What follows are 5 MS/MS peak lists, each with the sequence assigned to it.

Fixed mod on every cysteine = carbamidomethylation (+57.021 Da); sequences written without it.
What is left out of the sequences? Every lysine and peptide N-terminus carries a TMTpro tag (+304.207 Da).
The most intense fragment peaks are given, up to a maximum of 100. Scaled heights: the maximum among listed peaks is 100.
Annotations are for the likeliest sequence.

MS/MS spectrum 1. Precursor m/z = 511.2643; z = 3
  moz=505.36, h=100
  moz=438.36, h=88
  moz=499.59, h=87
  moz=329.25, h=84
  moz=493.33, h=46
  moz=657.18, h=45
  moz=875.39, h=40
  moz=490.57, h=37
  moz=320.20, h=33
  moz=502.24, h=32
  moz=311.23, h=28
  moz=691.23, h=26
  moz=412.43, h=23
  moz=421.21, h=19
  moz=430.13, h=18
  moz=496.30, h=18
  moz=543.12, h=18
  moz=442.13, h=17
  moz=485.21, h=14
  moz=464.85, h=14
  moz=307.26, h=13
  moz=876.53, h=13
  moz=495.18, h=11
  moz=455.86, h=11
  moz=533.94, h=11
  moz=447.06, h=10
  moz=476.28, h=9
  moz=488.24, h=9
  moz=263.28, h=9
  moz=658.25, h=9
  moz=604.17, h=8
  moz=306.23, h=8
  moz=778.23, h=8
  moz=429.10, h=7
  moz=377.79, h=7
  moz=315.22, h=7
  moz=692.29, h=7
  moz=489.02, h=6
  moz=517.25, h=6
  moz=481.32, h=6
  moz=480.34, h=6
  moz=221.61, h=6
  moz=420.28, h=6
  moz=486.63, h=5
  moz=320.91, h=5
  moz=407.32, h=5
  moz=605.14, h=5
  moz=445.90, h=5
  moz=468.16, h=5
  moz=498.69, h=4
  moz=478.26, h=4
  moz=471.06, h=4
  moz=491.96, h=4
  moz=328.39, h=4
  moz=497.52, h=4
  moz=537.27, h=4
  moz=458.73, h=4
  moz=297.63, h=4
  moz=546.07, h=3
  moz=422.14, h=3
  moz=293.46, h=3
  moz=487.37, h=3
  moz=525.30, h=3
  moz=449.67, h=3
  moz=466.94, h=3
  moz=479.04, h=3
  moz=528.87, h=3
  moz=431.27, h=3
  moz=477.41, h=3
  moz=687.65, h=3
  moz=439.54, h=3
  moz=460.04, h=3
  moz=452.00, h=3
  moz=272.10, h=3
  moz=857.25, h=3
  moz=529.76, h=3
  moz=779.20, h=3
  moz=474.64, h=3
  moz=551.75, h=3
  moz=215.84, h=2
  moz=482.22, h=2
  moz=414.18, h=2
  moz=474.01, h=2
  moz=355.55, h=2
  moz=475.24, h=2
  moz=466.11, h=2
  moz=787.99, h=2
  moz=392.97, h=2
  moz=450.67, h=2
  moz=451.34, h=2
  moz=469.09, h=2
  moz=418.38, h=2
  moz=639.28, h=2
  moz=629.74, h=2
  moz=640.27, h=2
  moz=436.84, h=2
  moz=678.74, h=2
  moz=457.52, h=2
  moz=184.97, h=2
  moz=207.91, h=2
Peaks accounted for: y4 at 430.13, y5 +S at 517.25, y6 +S at 604.17, y7 +S at 691.23, y8 +S at 778.23, y9 +P at 875.39, y9²⁺ at 438.36, y10²⁺ +N at 495.18, b1 +H at 442.13, b2 +T at 543.12, b3 +N at 657.18, b3²⁺ at 329.25, b5²⁺ +PS at 421.21, b6²⁺ +S at 464.85, b6-H2O²⁺ at 455.86, a1 at 414.18, precursor-H2O³⁺ at 505.36, y4 13C at 431.27, b3 13C at 658.25, y7 13C at 692.29, y8 13C at 779.20, y9 13C at 876.53
Proposed peptide: HTNPSSSSPGTR (99%)
Theoretical neutral mass: 1530.7711 Da; Bonds covered: 8 of 11; Order not shown by the fragments: P9-R12

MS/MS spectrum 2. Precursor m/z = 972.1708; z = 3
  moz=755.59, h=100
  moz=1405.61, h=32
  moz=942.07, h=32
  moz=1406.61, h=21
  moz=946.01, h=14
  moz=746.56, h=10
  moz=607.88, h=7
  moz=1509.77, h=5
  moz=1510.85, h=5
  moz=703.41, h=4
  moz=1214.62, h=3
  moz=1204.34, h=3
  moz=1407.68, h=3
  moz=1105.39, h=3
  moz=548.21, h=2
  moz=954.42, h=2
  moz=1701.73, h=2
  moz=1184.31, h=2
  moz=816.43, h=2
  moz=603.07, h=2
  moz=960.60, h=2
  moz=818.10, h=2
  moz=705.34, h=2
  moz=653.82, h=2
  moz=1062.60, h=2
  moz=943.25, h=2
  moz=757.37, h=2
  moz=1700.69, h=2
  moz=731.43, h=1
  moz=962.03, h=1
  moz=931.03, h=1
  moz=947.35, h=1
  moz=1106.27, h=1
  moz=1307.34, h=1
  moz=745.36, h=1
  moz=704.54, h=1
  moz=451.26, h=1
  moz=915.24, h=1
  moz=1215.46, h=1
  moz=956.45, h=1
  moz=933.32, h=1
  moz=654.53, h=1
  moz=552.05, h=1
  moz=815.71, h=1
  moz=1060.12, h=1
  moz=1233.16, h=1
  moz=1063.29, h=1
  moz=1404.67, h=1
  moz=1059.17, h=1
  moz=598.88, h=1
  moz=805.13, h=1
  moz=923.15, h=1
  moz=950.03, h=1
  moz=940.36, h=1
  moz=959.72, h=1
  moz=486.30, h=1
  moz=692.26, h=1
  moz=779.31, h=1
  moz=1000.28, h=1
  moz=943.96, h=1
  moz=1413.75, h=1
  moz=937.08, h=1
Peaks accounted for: y2 +PK at 548.21, y10 at 1214.62, y10²⁺ at 607.88, y13 +PPT at 1509.77, y13²⁺ at 755.59, b9 at 1405.61, b9²⁺ at 703.41, b20²⁺ at 1184.31, y13-H2O²⁺ at 746.56, y10 13C at 1215.46, b9 13C at 1406.61, y13 13C at 1510.85
Proposed peptide: TAMFCFDEVPPTPGPIASGSPK (99%)
Theoretical neutral mass: 2913.4902 Da; Bonds covered: 3 of 21; Order not shown by the fragments: T1-V9, P10-T12, P13-S20, P21-K22

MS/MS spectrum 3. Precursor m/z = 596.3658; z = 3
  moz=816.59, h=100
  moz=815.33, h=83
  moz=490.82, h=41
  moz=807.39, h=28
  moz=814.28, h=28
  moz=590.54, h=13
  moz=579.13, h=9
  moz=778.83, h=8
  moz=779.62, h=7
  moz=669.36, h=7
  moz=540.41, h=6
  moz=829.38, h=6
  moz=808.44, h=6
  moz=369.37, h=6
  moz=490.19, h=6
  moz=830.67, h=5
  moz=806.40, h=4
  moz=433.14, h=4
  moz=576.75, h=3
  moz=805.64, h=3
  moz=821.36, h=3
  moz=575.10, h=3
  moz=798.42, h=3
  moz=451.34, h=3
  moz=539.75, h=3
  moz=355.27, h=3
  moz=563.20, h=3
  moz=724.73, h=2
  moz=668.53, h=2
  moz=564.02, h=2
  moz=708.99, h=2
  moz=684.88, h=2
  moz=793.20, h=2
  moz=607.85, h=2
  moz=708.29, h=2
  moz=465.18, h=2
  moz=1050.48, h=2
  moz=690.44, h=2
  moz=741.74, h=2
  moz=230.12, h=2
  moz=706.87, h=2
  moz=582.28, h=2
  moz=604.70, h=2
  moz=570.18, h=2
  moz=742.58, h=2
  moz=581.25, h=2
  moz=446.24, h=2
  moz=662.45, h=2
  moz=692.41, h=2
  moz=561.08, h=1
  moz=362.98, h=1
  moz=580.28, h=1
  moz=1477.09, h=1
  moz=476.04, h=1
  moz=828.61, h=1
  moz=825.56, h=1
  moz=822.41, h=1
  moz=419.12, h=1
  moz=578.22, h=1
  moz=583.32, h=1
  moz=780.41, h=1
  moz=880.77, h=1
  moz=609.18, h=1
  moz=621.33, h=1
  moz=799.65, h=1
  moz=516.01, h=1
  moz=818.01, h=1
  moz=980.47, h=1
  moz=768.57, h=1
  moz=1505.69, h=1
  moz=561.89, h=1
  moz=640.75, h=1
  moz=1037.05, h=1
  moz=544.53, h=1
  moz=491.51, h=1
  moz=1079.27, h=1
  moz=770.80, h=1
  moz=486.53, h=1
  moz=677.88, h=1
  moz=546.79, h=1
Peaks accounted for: y1 +K at 451.34, y2 +Q at 579.13, y3 +E at 708.29, y4 +V at 807.39, b1²⁺ +K at 369.37, b3²⁺ +QD at 490.82, b4²⁺ +V at 540.41, precursor-H2O³⁺ at 590.54, y2 13C at 580.28, y4 13C at 808.44
Proposed peptide: KQDVEQK (99%)
Theoretical neutral mass: 1786.0770 Da; Bonds covered: 5 of 6; Order not shown by the fragments: Q2-D3

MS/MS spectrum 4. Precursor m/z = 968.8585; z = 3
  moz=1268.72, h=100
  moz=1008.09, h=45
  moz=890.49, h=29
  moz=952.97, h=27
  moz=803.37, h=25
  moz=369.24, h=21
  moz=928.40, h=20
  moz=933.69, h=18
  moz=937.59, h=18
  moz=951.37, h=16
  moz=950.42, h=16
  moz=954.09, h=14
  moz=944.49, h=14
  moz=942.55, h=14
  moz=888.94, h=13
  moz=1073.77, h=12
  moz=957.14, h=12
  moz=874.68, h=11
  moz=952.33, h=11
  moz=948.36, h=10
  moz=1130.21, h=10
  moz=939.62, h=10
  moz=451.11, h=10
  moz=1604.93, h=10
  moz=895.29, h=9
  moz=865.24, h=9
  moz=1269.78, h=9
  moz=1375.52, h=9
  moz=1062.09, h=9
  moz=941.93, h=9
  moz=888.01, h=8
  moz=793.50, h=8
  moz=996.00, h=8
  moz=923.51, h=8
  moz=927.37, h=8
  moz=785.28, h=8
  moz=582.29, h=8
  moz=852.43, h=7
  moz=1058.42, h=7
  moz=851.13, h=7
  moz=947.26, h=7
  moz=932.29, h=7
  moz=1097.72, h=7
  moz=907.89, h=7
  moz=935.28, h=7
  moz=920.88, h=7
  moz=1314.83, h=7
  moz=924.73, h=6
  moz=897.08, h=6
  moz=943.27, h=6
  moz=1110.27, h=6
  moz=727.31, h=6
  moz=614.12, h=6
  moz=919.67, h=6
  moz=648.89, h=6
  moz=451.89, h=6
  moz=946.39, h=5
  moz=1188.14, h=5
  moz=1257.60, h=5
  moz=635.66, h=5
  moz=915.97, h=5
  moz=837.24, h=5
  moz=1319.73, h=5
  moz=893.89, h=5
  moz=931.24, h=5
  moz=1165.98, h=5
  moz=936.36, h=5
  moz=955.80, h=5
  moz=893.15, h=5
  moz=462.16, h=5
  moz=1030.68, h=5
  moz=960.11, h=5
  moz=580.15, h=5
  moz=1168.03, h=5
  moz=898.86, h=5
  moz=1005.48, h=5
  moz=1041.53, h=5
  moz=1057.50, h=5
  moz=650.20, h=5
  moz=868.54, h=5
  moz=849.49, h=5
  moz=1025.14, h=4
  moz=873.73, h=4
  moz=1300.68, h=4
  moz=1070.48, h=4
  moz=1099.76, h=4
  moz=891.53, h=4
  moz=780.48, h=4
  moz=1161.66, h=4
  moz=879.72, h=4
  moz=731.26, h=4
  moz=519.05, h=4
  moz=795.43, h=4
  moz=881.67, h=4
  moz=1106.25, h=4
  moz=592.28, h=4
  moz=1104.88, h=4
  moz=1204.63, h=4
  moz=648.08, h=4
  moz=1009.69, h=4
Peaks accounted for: y3 +PPR at 369.24, y5 +NV at 582.29, y8 +LAE at 895.29, y15 at 1604.93, y19²⁺ at 1008.09, b5 at 803.37, b6 +S at 890.49, b10 at 1300.68, b17²⁺ at 1005.48, b18²⁺ +L at 1062.09, b19²⁺ +A at 1097.72, b22²⁺ +ENV at 1268.72, y4-NH3 at 451.11, y18-H2O²⁺ at 950.42, b6 13C at 891.53
Proposed peptide: TAVNISPPSEPSDPVTILAENVPPR (90%)
Theoretical neutral mass: 2903.5565 Da; Bonds covered: 8 of 24; Order not shown by the fragments: T1-I5, P7-E10, P11-I17, N21-V22, P23-R25

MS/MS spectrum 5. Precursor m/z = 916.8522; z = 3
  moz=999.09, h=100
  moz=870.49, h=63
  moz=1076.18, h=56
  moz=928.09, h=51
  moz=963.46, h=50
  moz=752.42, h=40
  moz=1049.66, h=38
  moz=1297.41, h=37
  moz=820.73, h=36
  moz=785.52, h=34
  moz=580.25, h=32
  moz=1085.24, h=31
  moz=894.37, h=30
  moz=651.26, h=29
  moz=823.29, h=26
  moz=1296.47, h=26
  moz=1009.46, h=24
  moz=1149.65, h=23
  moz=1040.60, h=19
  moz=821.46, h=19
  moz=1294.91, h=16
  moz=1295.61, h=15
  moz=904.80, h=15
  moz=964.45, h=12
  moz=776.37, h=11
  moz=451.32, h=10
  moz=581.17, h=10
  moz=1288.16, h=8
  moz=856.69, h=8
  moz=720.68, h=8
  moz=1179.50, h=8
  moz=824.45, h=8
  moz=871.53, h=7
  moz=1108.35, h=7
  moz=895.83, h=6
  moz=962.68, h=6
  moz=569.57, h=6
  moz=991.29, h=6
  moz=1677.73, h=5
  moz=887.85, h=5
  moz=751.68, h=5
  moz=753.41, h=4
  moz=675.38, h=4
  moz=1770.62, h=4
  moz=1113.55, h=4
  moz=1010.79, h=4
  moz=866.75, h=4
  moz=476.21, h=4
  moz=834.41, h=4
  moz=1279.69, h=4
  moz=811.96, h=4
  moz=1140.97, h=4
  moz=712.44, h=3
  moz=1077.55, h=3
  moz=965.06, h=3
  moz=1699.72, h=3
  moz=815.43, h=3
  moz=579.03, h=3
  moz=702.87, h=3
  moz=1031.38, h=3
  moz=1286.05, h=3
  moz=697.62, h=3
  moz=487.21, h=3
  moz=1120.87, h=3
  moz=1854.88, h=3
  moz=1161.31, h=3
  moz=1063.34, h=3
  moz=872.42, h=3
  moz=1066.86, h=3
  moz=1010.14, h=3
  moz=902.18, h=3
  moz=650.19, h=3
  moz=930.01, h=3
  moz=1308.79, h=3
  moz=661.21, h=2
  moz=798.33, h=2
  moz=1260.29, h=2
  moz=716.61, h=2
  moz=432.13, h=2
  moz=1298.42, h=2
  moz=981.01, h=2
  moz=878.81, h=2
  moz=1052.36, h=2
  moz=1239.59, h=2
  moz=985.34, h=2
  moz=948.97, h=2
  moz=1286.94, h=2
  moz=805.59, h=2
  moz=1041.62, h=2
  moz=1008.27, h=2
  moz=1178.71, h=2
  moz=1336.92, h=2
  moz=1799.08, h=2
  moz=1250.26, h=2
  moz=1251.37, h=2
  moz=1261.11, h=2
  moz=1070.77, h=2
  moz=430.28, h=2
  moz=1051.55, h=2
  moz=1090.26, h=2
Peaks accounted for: y1 +K at 451.32, y2 +E at 580.25, y3 +A at 651.26, y4 +T at 752.42, y5 +A at 823.29, y6 +A at 894.37, y7 +D at 1009.46, y9 +AV at 1179.50, b3²⁺ +TLK at 476.21, b9²⁺ at 785.52, b10²⁺ +A at 820.73, b11²⁺ +V at 870.49, b12 +D at 1854.88, b12²⁺ at 928.09, b13²⁺ +A at 963.46, b14²⁺ +A at 999.09, b15²⁺ +T at 1049.66, b16²⁺ +A at 1085.24, b17²⁺ +E at 1149.65, b9-H2O²⁺ at 776.37, b15-H2O²⁺ at 1040.60, b16-H2O²⁺ at 1076.18, y2 13C at 581.17, y4 13C at 753.41, y5 13C at 824.45
Proposed peptide: TLKGETTTEAVDAATAEK (99%)
Theoretical neutral mass: 2747.5374 Da; Bonds covered: 10 of 17; Order not shown by the fragments: T1-K3, G4-E9

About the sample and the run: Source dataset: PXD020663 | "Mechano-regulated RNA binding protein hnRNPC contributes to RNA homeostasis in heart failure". Organism: Homo sapiens. Protein digestion was performed with trypsin. Spectra from Orbitrap Fusion Lumos, fragmentation method CID. Expect fragment mass errors of up to 0.5 m/z.